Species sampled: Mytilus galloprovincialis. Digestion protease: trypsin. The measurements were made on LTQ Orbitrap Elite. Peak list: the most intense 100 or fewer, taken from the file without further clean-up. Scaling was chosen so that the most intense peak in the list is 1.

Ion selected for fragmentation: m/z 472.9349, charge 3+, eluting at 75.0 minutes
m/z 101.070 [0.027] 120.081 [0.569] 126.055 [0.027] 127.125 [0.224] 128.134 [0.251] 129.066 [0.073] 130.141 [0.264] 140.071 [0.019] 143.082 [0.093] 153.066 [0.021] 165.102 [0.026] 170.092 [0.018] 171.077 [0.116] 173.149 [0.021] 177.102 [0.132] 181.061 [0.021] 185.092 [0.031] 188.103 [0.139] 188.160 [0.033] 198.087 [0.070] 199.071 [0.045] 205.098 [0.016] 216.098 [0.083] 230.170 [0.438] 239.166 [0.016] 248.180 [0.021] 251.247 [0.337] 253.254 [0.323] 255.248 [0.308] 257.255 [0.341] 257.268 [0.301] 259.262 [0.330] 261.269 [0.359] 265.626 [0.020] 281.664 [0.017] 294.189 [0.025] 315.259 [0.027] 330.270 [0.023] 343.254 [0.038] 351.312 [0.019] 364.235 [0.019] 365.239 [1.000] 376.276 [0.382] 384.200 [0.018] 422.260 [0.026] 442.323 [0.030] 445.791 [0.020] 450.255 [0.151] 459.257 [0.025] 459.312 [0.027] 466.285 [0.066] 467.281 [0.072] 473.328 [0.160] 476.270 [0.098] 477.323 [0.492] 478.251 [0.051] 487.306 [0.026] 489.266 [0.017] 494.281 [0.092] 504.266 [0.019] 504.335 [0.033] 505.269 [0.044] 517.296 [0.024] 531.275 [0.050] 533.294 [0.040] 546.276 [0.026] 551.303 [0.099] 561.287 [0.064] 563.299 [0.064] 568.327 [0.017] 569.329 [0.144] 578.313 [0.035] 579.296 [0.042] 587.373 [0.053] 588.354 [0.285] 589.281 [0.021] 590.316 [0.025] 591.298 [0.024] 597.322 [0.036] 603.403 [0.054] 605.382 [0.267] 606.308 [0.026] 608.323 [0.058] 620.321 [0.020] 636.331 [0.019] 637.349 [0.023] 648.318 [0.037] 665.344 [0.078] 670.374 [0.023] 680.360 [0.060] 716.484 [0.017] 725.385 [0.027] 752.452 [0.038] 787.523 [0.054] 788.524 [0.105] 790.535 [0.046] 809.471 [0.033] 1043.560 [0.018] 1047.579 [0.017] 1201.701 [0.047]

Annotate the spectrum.
ion	m/z
imm. Q	101.070
imm. F	120.081
tag reporter	127.125
tag reporter	128.134
tag reporter	130.141
whole tag	230.170
y2++	239.166
y3-H2O++	294.189
y1+	376.276
y2-H2O+	459.312
y2+	477.323
y3-H2O+	587.373
y3-NH3+	588.354
b3-H2O+	590.316
b3-NH3+	591.298
y3+	605.382
b3+	608.323
a4+	637.349
b4-NH3+	648.318
b4+	665.344
y4+	752.452
y5+	809.471

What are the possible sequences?
[TMT6plex]-NTYGFQTK[TMT6plex]
Match probability: 90%

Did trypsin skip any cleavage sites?
No missed cleavages.

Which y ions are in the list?
y1, y2, y3, y4 and y5.